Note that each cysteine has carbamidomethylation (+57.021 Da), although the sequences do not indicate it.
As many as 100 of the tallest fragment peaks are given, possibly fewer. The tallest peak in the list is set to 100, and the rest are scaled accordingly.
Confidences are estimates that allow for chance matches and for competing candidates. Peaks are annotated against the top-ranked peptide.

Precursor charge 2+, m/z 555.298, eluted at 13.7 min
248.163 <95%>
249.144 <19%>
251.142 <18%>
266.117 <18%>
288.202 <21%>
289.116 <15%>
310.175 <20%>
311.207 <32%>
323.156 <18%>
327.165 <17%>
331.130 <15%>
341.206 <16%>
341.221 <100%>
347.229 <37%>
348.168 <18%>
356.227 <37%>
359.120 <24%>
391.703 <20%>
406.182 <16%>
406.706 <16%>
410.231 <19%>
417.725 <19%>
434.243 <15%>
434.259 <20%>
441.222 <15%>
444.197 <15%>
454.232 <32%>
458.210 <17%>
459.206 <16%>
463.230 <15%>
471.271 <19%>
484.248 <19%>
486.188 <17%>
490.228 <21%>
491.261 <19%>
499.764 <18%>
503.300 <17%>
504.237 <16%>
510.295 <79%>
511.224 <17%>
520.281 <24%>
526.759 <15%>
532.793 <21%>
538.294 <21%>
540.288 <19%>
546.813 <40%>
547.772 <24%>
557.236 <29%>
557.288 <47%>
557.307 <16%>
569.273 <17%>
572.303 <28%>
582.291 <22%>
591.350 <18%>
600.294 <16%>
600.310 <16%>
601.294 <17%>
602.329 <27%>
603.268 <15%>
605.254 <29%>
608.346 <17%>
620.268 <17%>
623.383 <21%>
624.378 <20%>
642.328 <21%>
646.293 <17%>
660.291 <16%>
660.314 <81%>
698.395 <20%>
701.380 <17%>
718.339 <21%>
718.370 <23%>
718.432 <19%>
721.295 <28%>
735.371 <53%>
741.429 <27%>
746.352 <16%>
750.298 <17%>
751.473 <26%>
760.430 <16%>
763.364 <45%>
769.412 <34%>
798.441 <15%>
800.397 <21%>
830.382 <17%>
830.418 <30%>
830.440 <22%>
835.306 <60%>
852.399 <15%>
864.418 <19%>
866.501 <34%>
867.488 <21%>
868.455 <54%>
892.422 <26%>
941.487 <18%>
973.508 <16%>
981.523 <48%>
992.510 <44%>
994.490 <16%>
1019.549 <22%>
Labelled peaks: 248.163 y2; 510.295 y4; 735.371 a7; 981.523 y8; 763.364 b7; 347.229 y3; 866.501 y7; 572.303 a6; 751.473 y6; 359.120 b4; 582.291 b6-H2O; 623.383 y5; 491.261 y8++; 600.294 b6
Possible sequences:
* GADDKLYVTK: 99%
Mods: none | Matched intensity: 22% | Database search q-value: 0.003

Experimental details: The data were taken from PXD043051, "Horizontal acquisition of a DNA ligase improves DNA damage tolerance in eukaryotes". The sample was obtained from Adineta vaga. Conditions of this sample: material: whole animal soluble protein extract. Cleaved with trypsin. Instrument for these spectra: timsTOF Pro.